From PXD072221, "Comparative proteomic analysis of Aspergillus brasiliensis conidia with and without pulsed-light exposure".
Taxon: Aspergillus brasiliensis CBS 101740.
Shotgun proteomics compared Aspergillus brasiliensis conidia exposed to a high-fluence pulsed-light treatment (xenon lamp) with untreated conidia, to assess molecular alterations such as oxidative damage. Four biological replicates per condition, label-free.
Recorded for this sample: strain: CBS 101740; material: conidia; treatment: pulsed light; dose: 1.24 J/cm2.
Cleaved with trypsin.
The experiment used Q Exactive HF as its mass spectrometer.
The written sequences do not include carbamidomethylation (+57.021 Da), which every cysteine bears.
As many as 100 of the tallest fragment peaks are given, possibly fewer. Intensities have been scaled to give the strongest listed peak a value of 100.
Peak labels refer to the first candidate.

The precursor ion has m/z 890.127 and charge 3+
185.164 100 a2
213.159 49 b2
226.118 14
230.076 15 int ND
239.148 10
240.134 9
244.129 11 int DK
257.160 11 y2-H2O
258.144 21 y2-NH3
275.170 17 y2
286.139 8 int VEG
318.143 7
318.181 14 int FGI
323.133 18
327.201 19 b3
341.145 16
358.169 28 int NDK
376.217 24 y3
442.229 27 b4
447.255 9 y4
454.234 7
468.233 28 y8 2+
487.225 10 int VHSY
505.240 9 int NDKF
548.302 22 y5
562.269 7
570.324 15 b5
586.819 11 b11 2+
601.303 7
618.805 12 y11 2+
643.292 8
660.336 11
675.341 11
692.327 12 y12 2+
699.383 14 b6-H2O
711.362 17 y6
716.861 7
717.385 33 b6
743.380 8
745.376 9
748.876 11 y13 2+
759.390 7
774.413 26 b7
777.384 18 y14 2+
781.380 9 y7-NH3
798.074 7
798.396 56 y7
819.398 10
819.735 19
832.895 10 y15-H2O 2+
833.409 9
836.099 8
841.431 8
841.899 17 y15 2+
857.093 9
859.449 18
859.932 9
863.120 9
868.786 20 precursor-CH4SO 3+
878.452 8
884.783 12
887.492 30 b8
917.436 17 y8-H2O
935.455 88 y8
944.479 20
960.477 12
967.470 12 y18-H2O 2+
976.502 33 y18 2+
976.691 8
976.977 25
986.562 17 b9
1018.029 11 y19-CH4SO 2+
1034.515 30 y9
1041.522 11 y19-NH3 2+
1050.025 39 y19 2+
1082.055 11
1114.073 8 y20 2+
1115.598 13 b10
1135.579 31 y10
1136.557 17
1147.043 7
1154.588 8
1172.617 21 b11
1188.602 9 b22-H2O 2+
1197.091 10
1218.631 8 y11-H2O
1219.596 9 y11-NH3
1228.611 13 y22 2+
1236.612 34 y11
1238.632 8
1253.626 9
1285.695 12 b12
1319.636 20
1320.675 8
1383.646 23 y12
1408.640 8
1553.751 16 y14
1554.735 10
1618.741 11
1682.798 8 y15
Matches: {"VINDKFGIVEGLM[Oxidation]TTVHSYTATQK": 0.99}
PTMs: oxidation on M13 | Intensity explained: 72% | Cleavages seen: 21 of 23 | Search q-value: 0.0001 | Species: Aspergillus brasiliensis | Measured neutral mass: 2667.359 Da | Residues whose order the peaks leave open: V1-I2, Q23-K24